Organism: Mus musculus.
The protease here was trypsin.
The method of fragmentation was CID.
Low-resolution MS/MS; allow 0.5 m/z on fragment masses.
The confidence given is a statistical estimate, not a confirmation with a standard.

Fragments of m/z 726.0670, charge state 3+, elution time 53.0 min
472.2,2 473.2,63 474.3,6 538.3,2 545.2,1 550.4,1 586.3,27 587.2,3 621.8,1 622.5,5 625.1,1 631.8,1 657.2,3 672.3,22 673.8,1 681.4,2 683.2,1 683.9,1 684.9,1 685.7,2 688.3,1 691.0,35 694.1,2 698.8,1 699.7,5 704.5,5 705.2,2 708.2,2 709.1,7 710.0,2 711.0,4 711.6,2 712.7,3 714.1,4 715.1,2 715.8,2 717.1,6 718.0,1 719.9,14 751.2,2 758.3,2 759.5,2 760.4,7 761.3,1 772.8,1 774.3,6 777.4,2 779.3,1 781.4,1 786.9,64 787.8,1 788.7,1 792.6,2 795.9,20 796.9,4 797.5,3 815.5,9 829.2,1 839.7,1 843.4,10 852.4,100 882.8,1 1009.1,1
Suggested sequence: [TMT6plex]-SPDSSNVASSTVGTALPK[TMT6plex], probability 90%
Modified residues: a TMT 6/10/11-plex tag on the N-terminus and a TMT 6/10/11-plex tag on K18; Molecular formula: C87[13C]8H160N22[15N]2O33; Calculated mass: 2175.1789 Da; Matched intensity: 73%; From protein: HECT domain E3 ubiquitin protein ligase 4 (Hectd4, E9Q2E4); Location: 2765-2782; Organism: Mus musculus
Peaks accounted for: 852.4 is b16++; 786.9 is b15-H2O++; 473.2 is y2+; 586.3 is y3+; 672.3 is b12-H2O++; 795.9 is b15++; 719.9 is precursor-H2O+++; 843.4 is b16-H2O++; 815.5 is y6+; 760.4 is b14++; 474.3 is y2+ M+1; 797.5 is y6-H2O+; 587.2 is y3+ M+1; 657.2 is y4+; 758.3 is y5+; 759.5 is y5+ M+1